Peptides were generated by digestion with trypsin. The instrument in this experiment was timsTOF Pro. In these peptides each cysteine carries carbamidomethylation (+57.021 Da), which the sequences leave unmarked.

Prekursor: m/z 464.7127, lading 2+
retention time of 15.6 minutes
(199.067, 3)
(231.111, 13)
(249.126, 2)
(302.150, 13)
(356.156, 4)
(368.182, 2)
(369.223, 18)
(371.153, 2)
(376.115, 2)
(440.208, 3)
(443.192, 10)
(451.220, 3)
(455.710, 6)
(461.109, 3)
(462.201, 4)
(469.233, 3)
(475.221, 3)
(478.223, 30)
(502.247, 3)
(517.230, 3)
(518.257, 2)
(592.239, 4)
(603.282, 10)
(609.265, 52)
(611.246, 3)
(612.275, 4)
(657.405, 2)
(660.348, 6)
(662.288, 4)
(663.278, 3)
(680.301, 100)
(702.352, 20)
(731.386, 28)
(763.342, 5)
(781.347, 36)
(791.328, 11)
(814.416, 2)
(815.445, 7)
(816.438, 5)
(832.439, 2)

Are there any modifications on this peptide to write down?
The answer is no.

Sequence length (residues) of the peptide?
8 amino acid residues.

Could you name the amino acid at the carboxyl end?
Arginine, R.

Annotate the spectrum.
478.22 -> y4; 609.27 -> y5 +M; 680.30 -> y6 +A; 781.35 -> y7 +T; 249.13 -> b2 +FT; 592.24 -> y5-NH3; 662.29 -> y6-H2O; 663.28 -> y6-NH3; 763.34 -> y7-H2O; 231.11 -> b2-H2O; 302.15 -> b3-H2O; 455.71 -> precursor-H2O 2+

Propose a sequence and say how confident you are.
FTAMSESR
Posterior probability: 0.99

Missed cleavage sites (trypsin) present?
No site was missed.

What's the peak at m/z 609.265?
The peak at m/z 609.265 belongs to y5, i.e. the last 5 residues (MSESR), charge 1+.